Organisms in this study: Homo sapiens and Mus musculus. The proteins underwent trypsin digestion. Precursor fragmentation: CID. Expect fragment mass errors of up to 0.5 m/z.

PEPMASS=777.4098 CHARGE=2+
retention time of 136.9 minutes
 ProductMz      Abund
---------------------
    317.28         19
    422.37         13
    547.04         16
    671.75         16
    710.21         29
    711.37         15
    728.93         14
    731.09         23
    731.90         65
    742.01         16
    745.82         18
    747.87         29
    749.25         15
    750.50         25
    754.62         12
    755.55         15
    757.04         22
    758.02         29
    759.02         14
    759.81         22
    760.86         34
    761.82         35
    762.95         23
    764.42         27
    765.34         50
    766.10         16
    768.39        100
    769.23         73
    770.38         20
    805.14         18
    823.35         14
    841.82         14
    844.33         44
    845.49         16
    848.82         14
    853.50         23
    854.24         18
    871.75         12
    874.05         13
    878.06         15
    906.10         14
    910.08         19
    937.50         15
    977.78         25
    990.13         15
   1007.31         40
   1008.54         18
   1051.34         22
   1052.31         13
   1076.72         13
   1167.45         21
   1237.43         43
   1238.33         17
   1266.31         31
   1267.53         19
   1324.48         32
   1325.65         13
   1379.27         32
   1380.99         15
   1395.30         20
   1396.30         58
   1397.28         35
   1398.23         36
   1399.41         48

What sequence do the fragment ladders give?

Neutral precursor mass: 1552.805 Da, from m/z 777.4098 at charge 2+.

y ions: C-terminus first, starting mass water plus a proton (19.018):
y 547.04: +528.02 = a gap that this step does not resolve
y 710.21: +163.17 = Y
y 823.35: +113.14 = L/I
y 937.50: +114.15 = N
y 1051.34: +113.84 = N
y 1237.43: +186.09 = W
From the final y ion to the full peptide (MH+): 316.38 = S with the terminal +229.16

b series, N-terminal residue first, counted from a proton (1.007):
b 731.09: +730.08 = a gap that this step does not resolve
b 844.33: +113.24 = L/I
b 1007.31: +162.98 = Y
b 1167.45: +160.14 = C(+57.02)
b 1266.31: +98.86 = V
Whole peptide (MH+, less water) minus the last b ion: 269.49 = tentatively L/I + R, order unknown

Sequence with mass gaps: (+229.16)-SWNNLYC(+57.02)V(269.49 Da). Leu and Ile weigh the same, so both are written L.

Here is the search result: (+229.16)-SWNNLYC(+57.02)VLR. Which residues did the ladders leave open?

LR accounts for the 269.49 gap (calc. 269.185).
Peptide mass: 1552.802 Da (calculated).

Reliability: near certain
Matched peaks: y4 at 547.04; y5 at 710.21; y6 at 823.35; y7 at 937.50; y8 at 1051.34; y9 at 1237.43; b4 at 731.09; b5 at 844.33; b6 at 1007.31; b7 at 1167.45; b8 at 1266.31; parent-18^2+ at 768.39; y5 13C at 711.37; b5 13C at 845.49; y8 13C at 1052.31; y9 13C at 1238.33